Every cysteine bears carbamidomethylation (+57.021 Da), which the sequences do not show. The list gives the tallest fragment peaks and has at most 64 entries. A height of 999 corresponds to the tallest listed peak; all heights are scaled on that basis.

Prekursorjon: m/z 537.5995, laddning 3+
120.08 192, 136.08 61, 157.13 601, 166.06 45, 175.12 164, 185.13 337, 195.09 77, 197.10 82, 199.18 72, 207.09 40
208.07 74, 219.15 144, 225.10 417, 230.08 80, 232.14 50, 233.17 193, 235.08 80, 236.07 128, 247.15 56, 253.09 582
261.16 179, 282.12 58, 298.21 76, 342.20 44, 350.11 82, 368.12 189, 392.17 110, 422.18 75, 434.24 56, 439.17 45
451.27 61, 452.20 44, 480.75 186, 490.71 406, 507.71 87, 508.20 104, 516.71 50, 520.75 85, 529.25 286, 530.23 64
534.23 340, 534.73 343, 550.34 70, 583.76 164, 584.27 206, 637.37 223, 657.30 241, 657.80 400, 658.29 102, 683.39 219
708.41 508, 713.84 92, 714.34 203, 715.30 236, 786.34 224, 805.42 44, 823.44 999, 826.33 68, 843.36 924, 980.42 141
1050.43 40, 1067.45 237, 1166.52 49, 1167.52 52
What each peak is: [(175.12, "y1 +R"), (232.14, "y2 +G"), (392.17, "y3 +C"), (715.30, "y6 +GEH"), (786.34, "y7 +A"), (843.36, "y8 +G"), (422.18, "y8++"), (980.42, "y9 +H"), (490.71, "y9++"), (1067.45, "y10 +S"), (534.23, "y10++"), (1166.52, "y11 +V"), (583.76, "y11++"), (657.30, "y12++ +F"), (713.84, "y13++ +I"), (185.13, "b2 +AL"), (298.21, "b3 +I"), (826.33, "y8-NH3"), (1050.43, "y10-NH3"), (157.13, "a2"), (195.09, "int HG"), (197.10, "int SH-CO"), (207.09, "int SH-H2O"), (219.15, "int FV-CO"), (225.10, "int SH"), (233.17, "int IF-CO"), (247.15, "int FV"), (261.16, "int IF"), (282.12, "int SHG"), (120.08, "immonium F"), (534.73, "y10++ M+1"), (584.27, "y11++ M+1"), (1167.52, "y11 M+1")]
Likeliest peptide: ALIFVSHGAGEHCGR, 0.99
Formula: C69H107N23O20S
Mass error: -1.0 ppm
Explained intensity: 56%
Protein: Monoglyceride lipase (Mgll, O35678)
Position in protein: 43-57
Residues whose order the peaks leave open: A1-L2, G10-H12
Likely co-fragmented peptide: DHDASVYLR [z=2] - b2 253.09, b3 368.12, y3 451.27, y4 550.34, y5 637.37, y6 708.41, y7 823.44

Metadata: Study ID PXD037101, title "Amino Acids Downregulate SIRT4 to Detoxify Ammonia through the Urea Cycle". The sample originates from Mus musculus. Recorded for this sample: material: liver; extract: carbamyl-lysine peptide immunoenrichment. Digestion: trypsin. These are HCD spectra acquired on Orbitrap Fusion Lumos.